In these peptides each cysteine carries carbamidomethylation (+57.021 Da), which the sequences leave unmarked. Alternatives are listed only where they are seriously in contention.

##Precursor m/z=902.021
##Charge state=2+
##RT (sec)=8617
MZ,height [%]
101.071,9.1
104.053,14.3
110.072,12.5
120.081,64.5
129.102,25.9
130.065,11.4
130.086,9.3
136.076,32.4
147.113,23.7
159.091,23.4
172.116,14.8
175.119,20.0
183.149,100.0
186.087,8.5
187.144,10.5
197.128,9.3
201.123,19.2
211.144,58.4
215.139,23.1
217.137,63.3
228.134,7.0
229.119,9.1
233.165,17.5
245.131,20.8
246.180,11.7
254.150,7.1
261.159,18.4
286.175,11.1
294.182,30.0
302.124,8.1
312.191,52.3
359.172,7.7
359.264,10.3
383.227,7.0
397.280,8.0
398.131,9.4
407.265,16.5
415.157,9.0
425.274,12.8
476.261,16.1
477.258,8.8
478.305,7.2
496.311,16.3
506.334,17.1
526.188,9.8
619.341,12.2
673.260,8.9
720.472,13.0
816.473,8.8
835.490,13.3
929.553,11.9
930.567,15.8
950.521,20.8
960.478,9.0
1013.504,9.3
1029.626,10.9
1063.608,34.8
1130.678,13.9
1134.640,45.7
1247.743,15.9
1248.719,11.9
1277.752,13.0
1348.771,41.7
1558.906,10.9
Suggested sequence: MIPITLALDN[Deamidated]TLFLVK [near certain]
PTMs: deamidation on N10; Molecular formula: C85H143N17O23S; Cleavages seen: 11 of 15; Organism: Mus musculus; Measured neutral mass: 1802.027 Da
Fragment assignments:
imm(M): 104.053
imm(F): 120.081
y_1-H2O: 129.102
y_1-NH3: 130.086
y_1: 147.113
a_2: 217.137
b_2: 245.131
y_2: 246.180
internal TLA: 286.175
internal PIT-H2O: 294.182
internal PIT: 312.191
y_3: 359.264
internal IPIT: 425.274
internal PITLA: 496.311
y_4: 506.334
y_6: 720.472
y_7: 835.490
y_8: 950.521
y_9: 1063.608
y_10: 1134.640
y_12: 1348.771
y_14: 1558.906

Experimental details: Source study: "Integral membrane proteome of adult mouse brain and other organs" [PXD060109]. The sample was obtained from Mus musculus. The sample: genotype: wild type; material: intestine; extract: integral membrane fraction (carbonate-extracted); time: adult. Enzymatic digestion was performed using trypsin.